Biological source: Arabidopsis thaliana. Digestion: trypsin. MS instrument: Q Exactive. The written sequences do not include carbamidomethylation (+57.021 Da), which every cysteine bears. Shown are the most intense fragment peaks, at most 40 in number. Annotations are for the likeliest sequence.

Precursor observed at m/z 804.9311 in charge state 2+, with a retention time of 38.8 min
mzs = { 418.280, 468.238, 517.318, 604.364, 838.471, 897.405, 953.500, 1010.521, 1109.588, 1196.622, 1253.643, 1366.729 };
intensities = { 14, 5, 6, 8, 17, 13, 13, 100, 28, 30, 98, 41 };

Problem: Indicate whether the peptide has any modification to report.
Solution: No.

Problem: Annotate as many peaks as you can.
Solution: y6 at 604.364; y8 at 838.471; y9 at 953.500; y10 at 1010.521; y11 at 1109.588; y12 at 1196.622; y13 at 1253.643; y14 at 1366.729

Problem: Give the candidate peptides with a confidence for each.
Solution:
- IEIGSVGDSFSVASLK (confident)

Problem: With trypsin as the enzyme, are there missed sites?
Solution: None.

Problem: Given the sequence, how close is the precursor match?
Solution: Since the calculated m/z is 804.9276, the error works out to +4.3 ppm.